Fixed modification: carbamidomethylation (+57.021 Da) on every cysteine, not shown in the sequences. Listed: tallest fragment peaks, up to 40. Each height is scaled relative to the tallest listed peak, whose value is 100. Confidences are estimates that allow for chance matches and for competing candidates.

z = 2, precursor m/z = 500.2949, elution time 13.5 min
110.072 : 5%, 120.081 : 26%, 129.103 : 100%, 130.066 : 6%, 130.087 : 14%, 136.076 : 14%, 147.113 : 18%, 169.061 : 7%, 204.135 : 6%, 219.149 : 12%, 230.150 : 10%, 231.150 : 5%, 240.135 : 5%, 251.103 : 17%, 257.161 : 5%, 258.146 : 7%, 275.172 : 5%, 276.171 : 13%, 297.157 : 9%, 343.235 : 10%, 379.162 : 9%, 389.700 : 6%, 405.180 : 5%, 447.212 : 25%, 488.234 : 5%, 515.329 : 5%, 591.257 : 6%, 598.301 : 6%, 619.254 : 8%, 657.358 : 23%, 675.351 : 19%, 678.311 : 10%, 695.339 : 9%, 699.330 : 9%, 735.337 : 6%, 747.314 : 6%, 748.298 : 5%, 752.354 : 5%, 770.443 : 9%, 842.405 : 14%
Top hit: TKIPDGLQK
How sure: 0.98
Formula: C44H78N12O14
Calculated mass: 998.5760 Da
Explained intensity: 42%
Bond coverage: 4 of 8
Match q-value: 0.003
Source protein: Cytochrome P450 1A (cyp1a, Q8UW07)
Residues: 36-44
Species: Danio rerio
Residues the ladder does not order: T1-K2, P4-L7
Marked peaks:
110.072 : 5% <?>, 120.081 : 26% <?>, 129.103 : 100% <y1-H2O>, 130.066 : 6% <?>, 130.087 : 14% <y1-NH3>, 136.076 : 14% <?>, 147.113 : 18% <y1>, 169.061 : 7% <?>, 204.135 : 6% <?>, 219.149 : 12% <?>, 230.150 : 10% <b2>, 231.150 : 5% <?>, 240.135 : 5% <?>, 251.103 : 17% <?>, 257.161 : 5% <y2-H2O>, 258.146 : 7% <y2-NH3>, 275.172 : 5% <y2>, 276.171 : 13% <?>, 297.157 : 9% <?>, 343.235 : 10% <b3>, 379.162 : 9% <?>, 389.700 : 6% <?>, 405.180 : 5% <?>, 447.212 : 25% <?>, 488.234 : 5% <?>, 515.329 : 5% <?>, 591.257 : 6% <?>, 598.301 : 6% <?>, 619.254 : 8% <?>, 657.358 : 23% <y6>, 675.351 : 19% <?>, 678.311 : 10% <?>, 695.339 : 9% <?>, 699.330 : 9% <?>, 735.337 : 6% <?>, 747.314 : 6% <?>, 748.298 : 5% <?>, 752.354 : 5% <?>, 770.443 : 9% <y7>, 842.405 : 14% <?>

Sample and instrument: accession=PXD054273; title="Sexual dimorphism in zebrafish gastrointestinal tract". The biological material was derived from Danio rerio. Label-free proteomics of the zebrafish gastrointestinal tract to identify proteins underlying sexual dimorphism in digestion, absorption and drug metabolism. Recorded for this sample: material: gastrointestinal tract. Proteins were cut into peptides with trypsin. Instrument: Q Exactive HF, HCD.